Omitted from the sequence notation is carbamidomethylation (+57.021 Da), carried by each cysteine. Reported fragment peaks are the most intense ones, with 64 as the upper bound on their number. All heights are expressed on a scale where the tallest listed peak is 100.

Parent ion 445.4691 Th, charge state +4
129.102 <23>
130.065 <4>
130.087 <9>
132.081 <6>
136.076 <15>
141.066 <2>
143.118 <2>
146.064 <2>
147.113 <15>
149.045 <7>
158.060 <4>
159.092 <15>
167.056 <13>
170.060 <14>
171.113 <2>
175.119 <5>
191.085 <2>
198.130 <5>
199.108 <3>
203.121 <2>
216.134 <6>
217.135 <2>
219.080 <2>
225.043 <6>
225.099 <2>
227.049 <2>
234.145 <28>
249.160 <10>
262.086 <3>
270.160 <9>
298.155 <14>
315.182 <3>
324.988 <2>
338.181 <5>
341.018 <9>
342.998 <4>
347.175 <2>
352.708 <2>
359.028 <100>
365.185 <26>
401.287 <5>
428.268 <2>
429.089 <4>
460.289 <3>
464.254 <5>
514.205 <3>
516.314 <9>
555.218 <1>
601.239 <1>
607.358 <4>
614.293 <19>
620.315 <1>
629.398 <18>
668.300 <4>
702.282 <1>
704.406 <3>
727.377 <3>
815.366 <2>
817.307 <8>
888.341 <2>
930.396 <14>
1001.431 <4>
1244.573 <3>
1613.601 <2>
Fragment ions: y1 at 147.113, y2 at 234.145, y3 at 365.185, y4 at 464.254, b2 at 315.182, b3 at 428.268, b10 at 1244.573, y1-H2O at 129.102, y1-NH3 at 130.087, y2-H2O at 216.134, y3-H2O at 347.175, b2-NH3 at 298.155, internal HNFD at 514.205, Imm-W at 159.092
Putative peptide: WKLSESHNFDAVMSK [firm, 99%]
Molecular formula: C79H119N21O24S
Theoretical neutral mass: 1777.8458 Da
Precursor mass error: +0.9 ppm
Intensity explained: 31%
Cleavages seen: 7 of 14
Protein match: 14 kDa fatty acid-binding protein (P29498)
Location: 8-22
Measured neutral mass: 1777.847 Da
Order not fixed by the main ion series: W1-K2, S4-D10

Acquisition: Species of origin: Schistosoma mansoni. Experimental condition: material: esophageal fragment; time: adult, 45 days after mouse infection. Proteolytic enzyme: trypsin.